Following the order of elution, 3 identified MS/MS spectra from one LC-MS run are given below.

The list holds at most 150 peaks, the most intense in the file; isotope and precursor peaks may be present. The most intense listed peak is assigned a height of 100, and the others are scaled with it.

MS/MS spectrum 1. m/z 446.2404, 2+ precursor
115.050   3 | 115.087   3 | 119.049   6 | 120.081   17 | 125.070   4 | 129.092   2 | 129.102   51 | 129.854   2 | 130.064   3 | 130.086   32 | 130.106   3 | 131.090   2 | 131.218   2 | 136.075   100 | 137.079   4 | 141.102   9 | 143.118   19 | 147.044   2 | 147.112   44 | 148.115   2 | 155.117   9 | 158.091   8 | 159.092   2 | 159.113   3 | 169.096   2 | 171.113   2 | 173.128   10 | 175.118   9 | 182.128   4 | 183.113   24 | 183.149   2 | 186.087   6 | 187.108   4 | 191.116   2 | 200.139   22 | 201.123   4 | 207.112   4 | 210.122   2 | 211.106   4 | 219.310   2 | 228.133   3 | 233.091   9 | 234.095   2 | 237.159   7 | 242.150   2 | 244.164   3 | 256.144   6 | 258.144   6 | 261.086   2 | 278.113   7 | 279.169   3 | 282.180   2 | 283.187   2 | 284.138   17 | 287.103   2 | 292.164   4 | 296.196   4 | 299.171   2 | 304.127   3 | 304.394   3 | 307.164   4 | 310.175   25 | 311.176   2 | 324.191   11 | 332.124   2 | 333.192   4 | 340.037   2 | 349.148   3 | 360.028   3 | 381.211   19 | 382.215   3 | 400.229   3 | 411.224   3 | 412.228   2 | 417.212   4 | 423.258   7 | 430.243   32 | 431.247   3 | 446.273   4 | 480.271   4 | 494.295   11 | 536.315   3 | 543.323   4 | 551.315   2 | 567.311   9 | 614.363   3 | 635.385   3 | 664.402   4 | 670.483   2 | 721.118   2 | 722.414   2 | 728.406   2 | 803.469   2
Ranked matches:
1. YNALPWK | fairly high, 95%
Precursor error: +1.4 ppm | Protein match: Uncharacterized protein (PCOR1329_LOCUS22611, A0ABN9RPU2)
Peak labels:
imm. Y 136.08
y1-H2O 129.10
y1 147.11
y1-NH3 130.09
y3 430.24
b2 278.11
imm. Y iso1 137.08
y4 543.32
y2 333.19
y3 iso1 431.25
y5 614.36
b3 349.15
imm. W 159.09
b2-NH3 261.09
internal ALP 282.18
y6 728.41
b3-NH3 332.12
y5-NH3++ 299.17
y1-NH3 iso1 131.09
y1 iso1 148.12

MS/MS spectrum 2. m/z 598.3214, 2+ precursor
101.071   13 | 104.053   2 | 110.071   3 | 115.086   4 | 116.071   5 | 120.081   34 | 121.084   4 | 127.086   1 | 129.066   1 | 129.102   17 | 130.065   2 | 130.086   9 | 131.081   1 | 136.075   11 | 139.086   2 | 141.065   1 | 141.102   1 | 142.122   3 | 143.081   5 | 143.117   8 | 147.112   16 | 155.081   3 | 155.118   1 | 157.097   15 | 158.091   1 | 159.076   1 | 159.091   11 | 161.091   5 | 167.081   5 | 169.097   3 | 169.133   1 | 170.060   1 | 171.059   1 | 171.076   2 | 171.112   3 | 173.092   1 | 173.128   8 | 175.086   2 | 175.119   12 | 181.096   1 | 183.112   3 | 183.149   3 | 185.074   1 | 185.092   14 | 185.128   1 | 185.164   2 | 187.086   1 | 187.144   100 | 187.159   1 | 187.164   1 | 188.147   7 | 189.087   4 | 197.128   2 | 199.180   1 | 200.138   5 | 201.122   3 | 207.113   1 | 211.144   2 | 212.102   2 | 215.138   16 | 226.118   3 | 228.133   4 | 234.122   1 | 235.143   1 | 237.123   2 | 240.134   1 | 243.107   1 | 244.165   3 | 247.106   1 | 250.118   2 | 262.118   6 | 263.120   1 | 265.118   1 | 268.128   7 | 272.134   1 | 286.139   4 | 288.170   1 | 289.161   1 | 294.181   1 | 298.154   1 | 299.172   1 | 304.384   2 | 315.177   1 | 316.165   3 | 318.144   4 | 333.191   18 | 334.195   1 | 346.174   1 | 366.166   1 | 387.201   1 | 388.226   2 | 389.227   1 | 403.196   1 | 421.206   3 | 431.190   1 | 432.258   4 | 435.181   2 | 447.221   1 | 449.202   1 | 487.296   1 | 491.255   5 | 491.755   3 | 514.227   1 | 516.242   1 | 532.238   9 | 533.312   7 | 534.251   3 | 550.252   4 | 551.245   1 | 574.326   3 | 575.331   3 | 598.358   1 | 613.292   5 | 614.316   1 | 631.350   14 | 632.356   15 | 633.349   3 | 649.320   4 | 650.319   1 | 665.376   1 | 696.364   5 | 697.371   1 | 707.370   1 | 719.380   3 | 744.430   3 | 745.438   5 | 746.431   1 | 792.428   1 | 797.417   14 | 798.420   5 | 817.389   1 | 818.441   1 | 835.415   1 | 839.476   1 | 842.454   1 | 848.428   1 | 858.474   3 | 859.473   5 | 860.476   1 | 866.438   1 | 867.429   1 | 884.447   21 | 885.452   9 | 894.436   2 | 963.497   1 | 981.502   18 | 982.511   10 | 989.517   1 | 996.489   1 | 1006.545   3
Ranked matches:
1. TLPSTYTVWK | high, 99%
Precursor error: -0.2 ppm | Protein match: EF-hand domain-containing protein (PCOR1329_LOCUS39923, A0ABN9TMJ2)
Peak labels:
a2 187.14
y7 884.45
y8 981.50
y2 333.19
y1-H2O 129.10
y1 147.11
b2 215.14
internal PS-CO 157.10
internal PS 185.09
y6 797.42
imm. Y 136.08
imm. W 159.09
y8 iso1 982.51
y1-NH3 130.09
y7 iso1 885.45
internal TV-CO 173.13
a2 iso1 188.15
internal PST-H2O 268.13
y4 533.31
y5 696.36
internal PS-H2O 167.08
y8++ 491.26
internal ST-CO 161.09
y6 iso1 798.42
internal PSTYT 550.25
internal ST 189.09
internal PST 286.14
y3 432.26
internal PSTYTV 649.32
internal TV 201.12
y8++ iso1 491.76
y2-NH3 316.17
internal LP-CO 183.15
internal TV-H2O 183.11
b2-H2O 197.13
internal ST-H2O 171.08
internal LP 211.14
internal TY-CO 237.12
y8-H2O 963.50
internal TY-H2O 247.11
y7-H2O 866.44
internal TY 265.12
y2 iso1 334.20
internal PSTY 449.20
y5 iso1 697.37
b3-H2O 294.18
internal TVW 387.20
internal TYT 366.17
y7-NH3 867.43
internal PSTYTV iso1 650.32

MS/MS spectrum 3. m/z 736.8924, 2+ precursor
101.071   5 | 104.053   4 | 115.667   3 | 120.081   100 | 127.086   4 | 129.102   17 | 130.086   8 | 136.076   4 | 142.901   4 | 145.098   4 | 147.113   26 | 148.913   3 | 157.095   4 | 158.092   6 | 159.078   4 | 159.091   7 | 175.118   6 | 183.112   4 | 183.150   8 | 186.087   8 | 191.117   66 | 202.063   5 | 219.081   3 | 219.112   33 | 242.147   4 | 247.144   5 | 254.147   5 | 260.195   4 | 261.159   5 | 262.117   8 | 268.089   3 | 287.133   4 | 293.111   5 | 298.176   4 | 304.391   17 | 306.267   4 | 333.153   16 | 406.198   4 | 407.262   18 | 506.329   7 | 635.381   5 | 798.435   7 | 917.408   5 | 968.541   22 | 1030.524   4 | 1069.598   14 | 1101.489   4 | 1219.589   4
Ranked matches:
1. AFNATGIYEVFLK | high, 99%
Precursor error: -0.6 ppm
Peak labels:
imm. F 120.08
a2 191.12
b2 219.11
y1 147.11
y8 968.54
y3 407.26
y1-H2O 129.10
b3 333.15
y9 1069.60
internal FN 262.12
y1-NH3 130.09
internal NA 186.09
y6 798.44
y4 506.33
internal NA-CO 158.09
y5 635.38
internal FL 261.16
internal YE 293.11
internal VF 247.14
imm. Y 136.08
internal IYE 406.20
y2 260.20
internal NAT 287.13

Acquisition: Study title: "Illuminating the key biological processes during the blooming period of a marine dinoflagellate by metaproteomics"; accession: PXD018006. The origin of the sample is Prorocentrum donghaiense. Sample details: material: cells (field phytoplankton); setting: coastal sea, dinoflagellate bloom area; extract: tryptic peptides, high-pH reversed-phase fraction. The protease here was trypsin. Spectra from Q Exactive HF, fragmentation method HCD.